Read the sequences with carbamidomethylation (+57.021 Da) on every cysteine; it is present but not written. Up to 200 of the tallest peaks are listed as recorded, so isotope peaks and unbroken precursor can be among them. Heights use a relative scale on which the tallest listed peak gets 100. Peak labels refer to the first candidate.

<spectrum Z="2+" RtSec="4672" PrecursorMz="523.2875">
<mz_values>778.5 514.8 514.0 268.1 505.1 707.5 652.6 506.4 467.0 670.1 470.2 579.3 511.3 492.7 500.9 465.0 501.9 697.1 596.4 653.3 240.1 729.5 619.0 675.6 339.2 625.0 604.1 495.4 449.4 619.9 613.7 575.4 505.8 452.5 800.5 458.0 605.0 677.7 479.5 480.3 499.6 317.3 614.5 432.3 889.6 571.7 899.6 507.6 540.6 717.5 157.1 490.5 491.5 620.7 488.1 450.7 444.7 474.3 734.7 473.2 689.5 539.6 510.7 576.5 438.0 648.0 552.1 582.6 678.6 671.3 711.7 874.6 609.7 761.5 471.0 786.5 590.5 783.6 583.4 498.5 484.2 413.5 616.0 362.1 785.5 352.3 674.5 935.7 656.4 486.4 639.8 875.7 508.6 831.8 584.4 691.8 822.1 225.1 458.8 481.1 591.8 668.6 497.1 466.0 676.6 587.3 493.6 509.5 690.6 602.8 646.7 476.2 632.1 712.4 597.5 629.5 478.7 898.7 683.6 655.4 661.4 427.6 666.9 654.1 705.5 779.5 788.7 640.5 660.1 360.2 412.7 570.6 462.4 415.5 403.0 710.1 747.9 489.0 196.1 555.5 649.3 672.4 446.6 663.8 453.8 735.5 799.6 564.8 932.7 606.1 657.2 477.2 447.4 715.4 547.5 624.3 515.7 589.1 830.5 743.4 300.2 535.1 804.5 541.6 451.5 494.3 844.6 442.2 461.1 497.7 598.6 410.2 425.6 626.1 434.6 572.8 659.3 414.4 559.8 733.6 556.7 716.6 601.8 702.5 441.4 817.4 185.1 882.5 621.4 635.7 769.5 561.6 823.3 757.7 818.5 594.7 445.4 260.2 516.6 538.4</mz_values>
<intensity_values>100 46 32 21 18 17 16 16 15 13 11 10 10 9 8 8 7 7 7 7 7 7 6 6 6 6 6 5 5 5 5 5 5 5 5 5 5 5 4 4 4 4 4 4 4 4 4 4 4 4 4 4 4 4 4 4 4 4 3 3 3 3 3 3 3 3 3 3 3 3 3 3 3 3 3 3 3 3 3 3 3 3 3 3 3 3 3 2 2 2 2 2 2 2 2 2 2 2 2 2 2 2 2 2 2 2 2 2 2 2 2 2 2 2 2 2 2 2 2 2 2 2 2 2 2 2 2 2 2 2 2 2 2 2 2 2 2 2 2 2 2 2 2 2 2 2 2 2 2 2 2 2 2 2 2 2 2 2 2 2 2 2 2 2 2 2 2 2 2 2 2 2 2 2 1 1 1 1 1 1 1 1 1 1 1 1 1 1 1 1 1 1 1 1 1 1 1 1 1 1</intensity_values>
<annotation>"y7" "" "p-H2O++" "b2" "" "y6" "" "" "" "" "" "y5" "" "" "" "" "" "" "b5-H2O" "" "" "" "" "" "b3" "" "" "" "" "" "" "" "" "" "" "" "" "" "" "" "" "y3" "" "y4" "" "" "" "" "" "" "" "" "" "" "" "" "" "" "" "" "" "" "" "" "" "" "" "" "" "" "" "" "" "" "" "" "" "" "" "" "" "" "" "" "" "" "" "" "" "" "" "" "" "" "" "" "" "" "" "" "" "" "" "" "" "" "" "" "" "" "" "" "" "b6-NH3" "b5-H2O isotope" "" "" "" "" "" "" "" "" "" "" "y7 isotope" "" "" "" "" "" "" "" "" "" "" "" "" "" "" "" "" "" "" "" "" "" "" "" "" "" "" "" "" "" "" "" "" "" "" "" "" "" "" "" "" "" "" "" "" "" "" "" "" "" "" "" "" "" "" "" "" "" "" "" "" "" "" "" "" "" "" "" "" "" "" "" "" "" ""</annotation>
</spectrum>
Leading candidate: [Delta:H(2)C(2)]-LQAQFDAVK (90%)
Precursor mass error: +0.0 ppm | Cleavages seen: 5 of 8 | From protein: Pyruvate dehydrogenase E1 component subunit alpha (pdhA, P60089) | Residues: 5-13 | Protein's organism: Staphylococcus aureus | Measured neutral mass: 1044.560 Da

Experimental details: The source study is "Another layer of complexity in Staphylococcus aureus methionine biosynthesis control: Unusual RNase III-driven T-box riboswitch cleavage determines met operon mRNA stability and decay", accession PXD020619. Material from Staphylococcus aureus subsp. aureus str. Newman was analysed. Proteins were proteolysed with trypsin. For these spectra the fragmentation method was CID. Fragment m/z values are accurate only to about 0.5.